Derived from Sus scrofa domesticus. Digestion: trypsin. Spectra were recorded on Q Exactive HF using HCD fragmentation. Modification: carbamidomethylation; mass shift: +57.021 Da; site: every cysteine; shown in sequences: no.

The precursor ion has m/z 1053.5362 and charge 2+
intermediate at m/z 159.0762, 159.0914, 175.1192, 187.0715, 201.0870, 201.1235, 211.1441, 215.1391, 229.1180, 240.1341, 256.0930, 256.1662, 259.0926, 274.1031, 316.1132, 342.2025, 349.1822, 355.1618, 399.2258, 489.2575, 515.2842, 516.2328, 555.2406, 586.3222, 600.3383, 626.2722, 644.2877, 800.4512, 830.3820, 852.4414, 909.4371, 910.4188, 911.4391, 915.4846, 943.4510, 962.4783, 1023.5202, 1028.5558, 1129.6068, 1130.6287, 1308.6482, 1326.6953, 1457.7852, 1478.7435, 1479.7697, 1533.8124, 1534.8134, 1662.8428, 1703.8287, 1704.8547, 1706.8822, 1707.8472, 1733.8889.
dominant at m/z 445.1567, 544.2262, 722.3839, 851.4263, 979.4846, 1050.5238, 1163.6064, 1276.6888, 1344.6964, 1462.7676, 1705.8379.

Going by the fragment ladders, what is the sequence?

The precursor's neutral mass is 2105.058 Da, given m/z 1053.5362 and charge 2+.

Stepping through the y ions from the C-terminus, beginning from water plus a proton (19.018):
y1 175.1192: +156.1014 = R
y3 349.1822: +174.0630 = a mass that would fit S + S
y 722.3839: +373.2017 = a gap, not read here
y 851.4263: +129.0424 = E
y 979.4846: +128.0583 = Q
y 1050.5238: +71.0392 = A
y 1163.6064: +113.0826 = L/I
y 1276.6888: +113.0824 = L/I
y 1462.7676: +186.0788 = W
y 1533.8124: +71.0448 = A
y 1662.8428: +129.0304 = E
y 1733.8889: +71.0461 = A
Delta (MH+ - last y): 372.18 = a mass that would fit W + W

Starting from a proton (1.007), the b series reads from the N-terminus:
b 187.0715: +186.0642 = perhaps W, or A + D, or E + G (order unknown)
b 274.1031: +87.0316 = S
b 644.2877: +370.1846 = a gap, not read here
b 943.4510: +299.1633 = perhaps L/I + W (order unknown)

Joining the ladders at b 274.1031 and y 1733.8889: 99.08 = V

Reading, N- to C-terminus: [186.0642]SVAEAWLLAQE[373.2017][174.0630]R (unresolved stretches are given as masses). Read L as L or I.

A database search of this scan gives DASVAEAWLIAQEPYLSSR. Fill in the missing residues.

DA weighs 186.064, for the gap of 186.0642.
PYL weighs 373.200, for the gap of 373.2017.
SS weighs 174.064, for the gap of 174.0630.
Total: 2105.043 Da calculated, 2105.058 Da from the precursor.

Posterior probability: 0.90
Marked peaks: a2 at 159.08, imm(W) at 159.09, y1 at 175.12, b2 at 187.07, AE internal at 201.09, LS internal at 201.12, b3-H2O at 256.09, b3 at 274.10, y3 at 349.18, b4-H2O at 355.16, b6-H2O at 555.24, b7-H2O at 626.27, b7 at 644.29, y6 at 722.38, y7 at 851.43, b9 at 943.45, y8 at 979.48, y9 at 1050.52, y10 at 1163.61, y11 at 1276.69, y12 at 1462.77, y13 at 1533.81, y13 iso1 at 1534.81, y14 at 1662.84, y15 at 1733.89